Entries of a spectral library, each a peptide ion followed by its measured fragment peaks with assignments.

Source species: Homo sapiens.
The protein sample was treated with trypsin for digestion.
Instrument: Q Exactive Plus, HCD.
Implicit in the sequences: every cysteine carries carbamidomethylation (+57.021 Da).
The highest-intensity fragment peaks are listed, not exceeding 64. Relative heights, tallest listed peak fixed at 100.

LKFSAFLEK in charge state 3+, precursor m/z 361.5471
* (120.081,100.00) <immonium F>
* (128.107,4.09)
* (129.103,37.72) <y(1)-H2O>
* (130.087,19.31) <y(1)-NH3>
* (140.144,5.28)
* (143.118,1.76)
* (147.113,29.79) <y(1)>
* (155.118,3.70)
* (157.098,2.19)
* (158.093,3.35)
* (159.092,3.77)
* (165.103,1.88)
* (167.994,3.69)
* (171.113,2.55)
* (175.120,16.06)
* (177.074,2.05)
* (177.128,3.91)
* (187.108,4.23)
* (187.145,4.25)
* (191.119,1.74)
* (195.084,6.56)
* (199.181,1.64)
* (207.113,2.84) <int. FS-CO>
* (215.139,10.01) <int. LE-CO>
* (217.098,4.19) <int. FS-H2O>
* (222.124,1.81)
* (228.135,2.23)
* (231.151,2.85)
* (233.165,12.66) <int. FL-CO>
* (234.146,1.78)
* (235.107,2.67) <int. FS>
* (237.658,3.20)
* (240.134,6.81)
* (242.187,2.84) <b(2)>
* (243.135,3.84) <int. LE>
* (251.177,5.44)
* (258.144,24.10) <y(2)-H2O>
* (261.161,4.92) <int. FL>
* (268.658,2.17) <y(4)++>
* (276.155,14.83) <y(2)>
* (286.157,2.36)
* (288.135,3.88) <int. FSA-H2O>
* (294.181,2.34)
* (304.165,2.25)
* (306.145,3.90) <int. FSA>
* (315.231,1.66)
* (319.228,3.40)
* (327.145,3.20)
* (327.204,1.75)
* (332.261,1.78)
* (333.243,16.59)
* (344.061,1.67)
* (344.171,8.13)
* (344.264,2.83)
* (389.241,17.15) <y(3)>
* (391.198,3.51)
* (406.247,2.01)
* (434.240,2.37) <int. KFSA>
* (444.225,2.58)
* (462.236,5.81)
* (536.309,6.30) <y(4)>
* (547.325,2.97) <b(5)>
* (694.381,3.14)
* (841.450,2.18) <y(7)>
Assignment confidence: very high

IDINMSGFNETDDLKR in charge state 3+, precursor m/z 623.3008
* (120.081,100.00) <immonium F>
* (129.103,31.84)
* (130.087,7.93)
* (136.076,18.19)
* (141.102,8.58)
* (143.118,6.88)
* (147.113,15.11)
* (153.066,6.96)
* (157.134,8.07)
* (170.093,31.42)
* (173.129,6.31)
* (175.119,61.33) <y(1)>
* (177.102,15.03) <int. GF-CO>
* (183.113,39.62)
* (183.149,6.21)
* (199.180,6.78)
* (200.140,7.43) <y(3)-NH3++>
* (201.124,90.04) <a(2)>
* (205.098,7.51) <int. GF>
* (211.108,8.18) <b(2)-H2O>
* (216.099,8.42) <int. NE-CO>
* (218.096,27.22) <int. NM-CO>
* (219.080,7.12) <int. MS>
* (226.083,8.00) <int. NE-H2O>
* (228.135,40.87) <int. IN>
* (229.067,7.76)
* (229.119,84.08) <b(2)>
* (244.093,10.86) <int. NE>
* (244.165,7.34)
* (246.091,30.25) <int. NM>
* (258.088,5.70)
* (260.197,8.26)
* (262.119,7.57) <int. FN>
* (277.119,6.40)
* (292.129,6.74) <int. SGF>
* (303.214,13.15) <y(2)>
* (333.123,5.86) <int. NMS>
* (342.204,5.89) <b(3)>
* (343.162,33.45) <int. DIN>
* (346.141,7.67)
* (347.230,12.04)
* (364.150,10.67)
* (416.299,34.77) <y(3)>
* (474.201,7.42) <int. DINM>
* (495.747,9.02) <y(8)++>
* (531.327,31.45) <y(4)>
* (597.791,12.96) <y(10)++>
* (641.306,22.61) <y(11)++>
* (646.355,28.78) <y(5)>
* (706.831,9.24) <y(12)++>
* (707.335,10.88) <y(12)++ isotope>
* (729.403,6.60)
* (747.403,53.22) <y(6)>
* (763.850,5.82) <y(13)++>
* (858.432,11.29) <y(7)-H2O>
* (876.445,29.74) <y(7)>
* (973.464,17.29) <y(8)-NH3>
* (990.486,49.95) <y(8)>
* (1137.554,14.61) <y(9)>
* (1177.561,5.92) <y(10)-NH3>
* (1194.576,35.25) <y(10)>
* (1264.589,8.76) <y(11)-NH3>
* (1281.611,47.51) <y(11)>
* (1412.652,8.21) <y(12)>
Assignment confidence: very high

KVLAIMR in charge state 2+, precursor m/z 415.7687
* (120.081,39.48)
* (125.107,3.62)
* (128.107,5.52)
* (129.066,3.73)
* (129.103,100.00)
* (130.087,15.41)
* (136.076,12.08)
* (141.102,5.23)
* (142.123,9.03)
* (143.082,3.23)
* (143.118,5.27)
* (144.081,3.60)
* (147.113,17.22)
* (152.107,5.17)
* (157.134,4.99)
* (158.093,10.88) <y(1)-NH3>
* (169.134,8.95)
* (171.113,3.54)
* (173.128,3.54)
* (175.119,56.54) <y(1)>
* (183.113,3.50)
* (183.150,17.36)
* (185.129,7.92)
* (185.165,3.71)
* (187.144,18.16)
* (197.129,11.05)
* (197.166,2.84)
* (199.180,2.91)
* (201.124,4.88)
* (204.135,4.74)
* (210.160,5.36) <b(2)-H2O>
* (211.145,5.55) <b(2)-NH3>
* (213.160,2.85)
* (215.139,10.59)
* (228.172,3.64) <b(2)>
* (239.114,3.87)
* (242.152,3.27)
* (244.166,3.02)
* (251.150,3.85)
* (267.150,4.31)
* (284.198,4.53) <int. VLA>
* (286.150,3.16)
* (288.205,3.98)
* (289.133,10.21) <y(2)-NH3>
* (298.214,3.97) <int. LAI>
* (304.163,13.06)
* (306.159,3.08) <y(2)>
* (343.237,2.89)
* (344.978,3.31)
* (381.226,3.23)
* (402.220,3.31) <y(3)-NH3>
* (419.246,4.61) <y(3)>
* (433.206,4.41)
* (490.282,20.92) <y(4)>
* (504.242,23.56)
* (535.275,4.07)
* (586.340,3.14) <y(5)-NH3>
* (588.349,6.68)
* (603.366,67.19) <y(5)>
* (617.327,25.51)
* (702.435,33.57) <y(6)>
* (712.424,4.86)
* (718.373,14.64)
* (728.365,3.14)
Assignment confidence: very high

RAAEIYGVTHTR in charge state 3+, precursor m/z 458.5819
* (120.081,35.66)
* (129.065,7.11)
* (129.103,100.00)
* (130.087,33.82)
* (136.076,76.28) <immonium Y>
* (141.064,6.57)
* (141.102,13.08)
* (143.117,7.84)
* (147.113,26.24)
* (155.080,6.08)
* (155.118,8.92)
* (157.108,6.21) <y(1)-H2O>
* (158.093,12.99) <y(1)-NH3>
* (169.096,7.52)
* (169.134,9.33)
* (171.113,9.77)
* (173.129,10.24)
* (175.120,89.50) <y(1)>
* (183.113,10.83)
* (183.148,6.56)
* (185.092,10.79)
* (185.165,8.83)
* (187.144,10.90)
* (197.129,15.51)
* (199.181,14.13)
* (200.138,6.51)
* (201.122,8.84)
* (207.114,7.59) <y(3)++>
* (213.085,6.55)
* (215.138,6.88)
* (226.119,8.92)
* (226.154,7.34)
* (239.113,7.16)
* (240.134,10.45) <int. GVT-H2O>
* (242.149,6.43)
* (244.164,7.19)
* (258.145,11.16) <int. GVT>
* (270.143,15.84)
* (276.163,7.26) <y(2)>
* (288.157,14.82)
* (288.201,7.07)
* (298.174,6.80) <y(5)-H2O++>
* (304.162,8.50)
* (370.170,6.74)
* (413.225,9.61) <y(3)>
* (428.226,38.08) <b(4)>
* (440.241,6.63)
* (441.205,9.08)
* (500.288,10.03)
* (503.259,5.98)
* (513.319,8.83)
* (514.273,22.45) <y(4)>
* (541.312,26.01) <b(5)>
* (542.306,6.88)
* (574.288,6.45)
* (599.352,10.53)
* (624.340,7.71)
* (670.365,24.19) <y(6)>
* (671.358,5.93)
* (673.374,8.60)
* (688.339,19.60)
* (712.433,6.76)
* (761.394,16.32) <b(7)>
* (833.426,5.88) <y(7)>
Assignment confidence: very high

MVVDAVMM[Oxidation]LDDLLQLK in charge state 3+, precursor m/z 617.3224
* (120.081,57.67)
* (129.103,41.09) <y(1)-H2O>
* (130.087,20.50) <y(1)-NH3>
* (133.086,22.26)
* (135.081,16.23)
* (136.076,43.26)
* (140.144,26.60)
* (143.118,12.70)
* (147.113,29.21) <y(1)>
* (158.101,37.22)
* (163.112,57.50)
* (171.113,9.91)
* (173.129,9.33)
* (175.120,41.55)
* (178.053,18.86)
* (183.113,13.93)
* (185.165,12.49)
* (187.072,11.57)
* (197.129,9.24)
* (198.059,18.02)
* (199.181,9.63)
* (201.124,20.64)
* (203.122,100.00) <a(2)>
* (210.026,23.84)
* (215.102,19.37)
* (215.139,8.85)
* (217.135,12.73)
* (227.176,9.44)
* (228.135,8.55)
* (229.118,12.61)
* (231.117,43.89) <b(2)>
* (233.132,10.96)
* (233.165,11.85)
* (242.151,21.63)
* (245.129,11.62)
* (260.198,22.66) <y(2)>
* (279.085,13.85)
* (286.140,46.63) <int. VDA>
* (288.204,16.87)
* (302.152,15.51) <int. AVM>
* (319.227,13.17)
* (321.243,12.90)
* (330.183,9.48) <b(3)>
* (333.243,12.12)
* (344.146,29.36) <int. LDD>
* (370.247,15.72) <y(3)-H2O>
* (371.230,18.14) <y(3)-NH3>
* (385.211,19.17) <int. VVDA>
* (388.254,17.52) <y(3)>
* (417.180,23.59) <int. DAVM>
* (457.230,12.76) <int. LDDL>
* (476.268,8.65)
* (501.341,18.04) <y(4)>
* (516.248,30.43) <b(5)>
* (567.281,15.16)
* (569.279,8.67)
* (600.363,12.63)
* (614.426,12.77) <y(5)>
* (615.316,20.56) <b(6)>
* (646.382,12.21)
* (729.456,16.07) <y(6)>
* (746.360,10.41) <b(7)>
* (844.480,28.98) <y(7)>
* (957.564,23.13) <y(8)>
Assignment confidence: high

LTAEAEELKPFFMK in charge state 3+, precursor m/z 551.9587
* (120.081,94.58) <immonium F>
* (125.108,10.93)
* (128.107,8.67)
* (129.103,100.00) <y(1)-H2O>
* (130.050,8.42)
* (130.087,31.71) <y(1)-NH3>
* (136.076,37.48)
* (142.123,35.40)
* (143.118,12.24)
* (145.097,24.44)
* (147.113,44.70) <y(1)>
* (152.107,17.99)
* (155.082,18.02)
* (157.134,27.25)
* (158.092,7.79)
* (159.092,12.48)
* (163.112,13.68)
* (169.134,12.79)
* (171.113,7.92)
* (173.093,51.17)
* (173.129,13.61)
* (175.120,40.21)
* (183.076,12.18)
* (183.113,8.32)
* (183.150,13.82)
* (185.129,26.44)
* (185.165,10.88)
* (187.108,16.21)
* (187.145,52.05) <a(2)>
* (197.129,25.32) <b(2)-H2O>
* (199.181,10.94)
* (201.087,52.15)
* (201.124,19.09)
* (211.145,12.82)
* (215.103,7.75)
* (215.139,31.05) <b(2)>
* (217.135,8.25)
* (226.155,13.37)
* (229.117,8.72)
* (233.165,10.51)
* (243.133,7.54)
* (244.165,9.70)
* (245.130,14.89)
* (259.091,9.00)
* (272.125,11.48) <int. AEA>
* (278.154,17.88) <y(2)>
* (294.182,9.76)
* (302.135,9.95) <int. TAE>
* (312.120,9.46) <int. EAE-H2O>
* (330.130,17.04) <int. EAE>
* (392.198,22.16) <int. PFF>
* (425.220,9.43) <y(3)>
* (472.288,14.18)
* (520.293,8.00) <y(8)++>
* (620.326,12.22) <y(10)++>
* (651.333,8.44)
* (669.344,57.52) <y(5)>
* (720.367,8.18) <y(12)++>
* (797.440,16.06) <y(6)>
* (849.978,14.53)
* (910.528,11.64) <y(7)>
* (1039.565,9.79) <y(8)>
* (1168.616,8.30) <y(9)>
* (1239.643,8.65) <y(10)>
Assignment confidence: very high